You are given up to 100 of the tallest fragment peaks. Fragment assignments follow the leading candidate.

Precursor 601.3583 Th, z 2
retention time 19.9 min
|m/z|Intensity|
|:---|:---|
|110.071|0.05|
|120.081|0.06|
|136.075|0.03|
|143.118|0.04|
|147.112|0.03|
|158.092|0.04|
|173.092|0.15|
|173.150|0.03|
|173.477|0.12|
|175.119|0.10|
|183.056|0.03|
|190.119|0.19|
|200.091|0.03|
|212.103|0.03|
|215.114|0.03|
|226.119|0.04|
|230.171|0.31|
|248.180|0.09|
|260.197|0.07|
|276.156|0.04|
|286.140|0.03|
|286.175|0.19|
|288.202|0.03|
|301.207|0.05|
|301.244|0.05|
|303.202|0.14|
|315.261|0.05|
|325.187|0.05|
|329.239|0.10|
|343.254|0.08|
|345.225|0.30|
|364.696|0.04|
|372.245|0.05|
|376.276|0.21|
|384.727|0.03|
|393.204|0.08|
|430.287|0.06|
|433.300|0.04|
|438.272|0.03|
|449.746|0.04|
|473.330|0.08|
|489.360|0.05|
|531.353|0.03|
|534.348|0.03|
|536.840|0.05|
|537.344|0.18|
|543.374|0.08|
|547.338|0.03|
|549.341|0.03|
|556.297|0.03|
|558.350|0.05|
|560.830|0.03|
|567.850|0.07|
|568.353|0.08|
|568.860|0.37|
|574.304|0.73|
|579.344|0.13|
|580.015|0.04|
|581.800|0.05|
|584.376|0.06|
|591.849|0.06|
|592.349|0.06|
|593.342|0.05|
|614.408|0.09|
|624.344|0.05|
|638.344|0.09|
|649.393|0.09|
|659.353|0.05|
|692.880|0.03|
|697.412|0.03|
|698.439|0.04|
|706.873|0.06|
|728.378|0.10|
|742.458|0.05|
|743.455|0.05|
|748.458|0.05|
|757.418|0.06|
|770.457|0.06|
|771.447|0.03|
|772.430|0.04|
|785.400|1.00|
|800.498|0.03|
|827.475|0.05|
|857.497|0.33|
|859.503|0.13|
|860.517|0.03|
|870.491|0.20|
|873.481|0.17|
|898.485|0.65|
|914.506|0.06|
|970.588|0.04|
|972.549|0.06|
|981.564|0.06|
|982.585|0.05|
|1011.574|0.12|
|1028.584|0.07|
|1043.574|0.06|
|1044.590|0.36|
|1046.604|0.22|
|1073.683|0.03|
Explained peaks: y1 175.12, y3 345.23, y6 659.35, y7 772.43, y8 873.48, b1 329.24, b2 430.29, b3 543.37, b4 614.41, b5 742.46, b6 857.50, b7 970.59, y1-NH3 158.09, y2-NH3 215.11, a1 301.24, parent-H2O²⁺ 592.35, tag ion 230.17
Best hit: [+229.1629]-VTLAQDLGR
Chance of being right: 99%
Lower-ranked matches: none close
Mods: a TMT 6/10/11-plex tag on the N-terminus
Chemical formula: C49[13C]4H93N14[15N]O16
Error: -0.7 ppm
Share of listed intensity explained: 18%
Bonds covered: 8 of 8
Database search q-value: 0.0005
Protein match: Brix domain-containing protein (CHLRE_10g450879v5, A0A2K3DB62)
Precursor neutral mass: 1200.702 Da

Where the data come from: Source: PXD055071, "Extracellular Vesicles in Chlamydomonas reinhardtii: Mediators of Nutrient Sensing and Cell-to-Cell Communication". Species sampled: Chlamydomonas reinhardtii. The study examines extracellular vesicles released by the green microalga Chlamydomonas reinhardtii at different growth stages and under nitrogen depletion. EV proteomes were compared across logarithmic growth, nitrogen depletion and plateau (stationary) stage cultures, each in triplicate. Sample details: material: extracellular vesicles from culture medium. enzyme=trypsin. Spectra were recorded on Orbitrap Fusion using HCD fragmentation.